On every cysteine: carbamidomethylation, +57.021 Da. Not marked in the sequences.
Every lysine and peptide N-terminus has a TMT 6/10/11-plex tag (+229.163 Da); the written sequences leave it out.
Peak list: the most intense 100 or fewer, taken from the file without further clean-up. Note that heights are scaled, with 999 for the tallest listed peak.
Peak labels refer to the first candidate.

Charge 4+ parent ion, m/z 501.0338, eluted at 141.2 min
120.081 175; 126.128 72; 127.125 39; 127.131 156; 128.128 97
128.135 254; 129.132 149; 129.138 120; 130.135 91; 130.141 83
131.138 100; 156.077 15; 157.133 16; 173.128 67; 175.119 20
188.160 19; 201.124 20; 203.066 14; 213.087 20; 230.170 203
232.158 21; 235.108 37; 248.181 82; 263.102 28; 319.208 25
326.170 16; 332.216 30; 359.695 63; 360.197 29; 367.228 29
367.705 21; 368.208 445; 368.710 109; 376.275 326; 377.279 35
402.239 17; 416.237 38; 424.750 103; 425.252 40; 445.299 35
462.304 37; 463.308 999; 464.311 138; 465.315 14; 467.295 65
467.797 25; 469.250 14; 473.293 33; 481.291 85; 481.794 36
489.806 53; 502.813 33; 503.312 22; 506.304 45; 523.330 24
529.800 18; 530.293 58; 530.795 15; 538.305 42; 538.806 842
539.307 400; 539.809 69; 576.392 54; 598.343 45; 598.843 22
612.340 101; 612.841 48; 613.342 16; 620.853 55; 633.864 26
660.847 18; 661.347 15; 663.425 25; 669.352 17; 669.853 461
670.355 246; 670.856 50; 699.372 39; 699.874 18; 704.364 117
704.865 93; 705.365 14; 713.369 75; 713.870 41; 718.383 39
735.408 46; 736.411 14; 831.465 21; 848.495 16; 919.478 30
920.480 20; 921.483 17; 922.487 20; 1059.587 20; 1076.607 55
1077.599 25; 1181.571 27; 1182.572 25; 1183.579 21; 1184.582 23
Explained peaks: 120.081 -> immonium F, 126.128 -> reporter ion, 127.125 -> reporter ion, 127.131 -> reporter ion, 128.128 -> reporter ion, 128.135 -> reporter ion, 129.132 -> reporter ion, 129.138 -> reporter ion, 130.135 -> reporter ion, 130.141 -> reporter ion, 131.138 -> reporter ion, 173.128 -> int SL-CO, 201.124 -> int SL, 203.066 -> int DS, 213.087 -> int PD, 230.170 -> tag ion, 232.158 -> y2++, 235.108 -> int DF-CO, 263.102 -> int DF, 326.170 -> int PDL, 332.216 -> y4++, 359.695 -> b4-NH3++, 360.197 -> b4-NH3++ iso1, 367.228 -> b1, 368.208 -> b4++, 368.710 -> b4++ iso1, 376.275 -> y1, 377.279 -> y1 iso1, 416.237 -> b5-NH3++, 424.750 -> b5++, 425.252 -> b5++ iso1, 445.299 -> y2-H2O, 463.308 -> y2, 464.311 -> y2 iso1, 465.315 -> y2 iso2, 481.291 -> b6++, 481.794 -> b6++ iso1, 506.304 -> b2-NH3, 523.330 -> b2, 529.800 -> b7-H2O++, 530.293 -> b7-NH3++, 530.795 -> b7-NH3++ iso1, 538.806 -> b7++, 539.307 -> b7++ iso1, 539.809 -> b7++ iso2, 576.392 -> y3, 612.340 -> b8++, 612.841 -> b8++ iso1, 613.342 -> b8++ iso2, 633.864 -> y9++, 660.847 -> b9-H2O++, 661.347 -> b9-H2O++ iso1, 663.425 -> y4, 669.853 -> b9++, 670.355 -> b9++ iso1, 670.856 -> b9++ iso2, 704.364 -> b10-H2O++, 704.865 -> b10-H2O++ iso1, 705.365 -> b10-H2O++ iso2, 713.369 -> b10++, 713.870 -> b10++ iso1, 718.383 -> b4-NH3, 735.408 -> b4, 736.411 -> b4 iso1, 831.465 -> b5-NH3, 848.495 -> b5, 1059.587 -> b7-NH3, 1076.607 -> b7
Candidate peptides:
- HRPDLLDFDSLSK - 99%
PTMs: only the fixed ones
Chemical formula: C84[13C]8H147N21[15N]2O26
Theoretical neutral mass: 2000.1097 Da
Intensity explained: 89%
Bonds covered: 11 of 12
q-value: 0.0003
Source protein: MICAL-like protein 1 (MICALL1, Q8N3F8)
Residues: 44-56
Protein's organism: Homo sapiens
Measured neutral mass: 2000.106 Da
Order not fixed by the main ion series: P3-D4

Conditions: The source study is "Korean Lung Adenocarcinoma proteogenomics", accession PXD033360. The analysed material came from Homo sapiens. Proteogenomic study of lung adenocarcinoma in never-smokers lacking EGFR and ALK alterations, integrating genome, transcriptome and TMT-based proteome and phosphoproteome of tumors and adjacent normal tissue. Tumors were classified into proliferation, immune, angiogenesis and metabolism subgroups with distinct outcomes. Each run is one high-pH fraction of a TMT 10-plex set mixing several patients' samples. Experimental condition: material: lung tissue; clinical group: never-smoker lung adenocarcinoma without EGFR or ALK alteration; extract: tryptic peptides, high-pH reversed-phase fraction, global proteome; fraction: 20. Proteolytic enzyme: trypsin. Spectra were acquired by HCD fragmentation; the instrument was Q Exactive.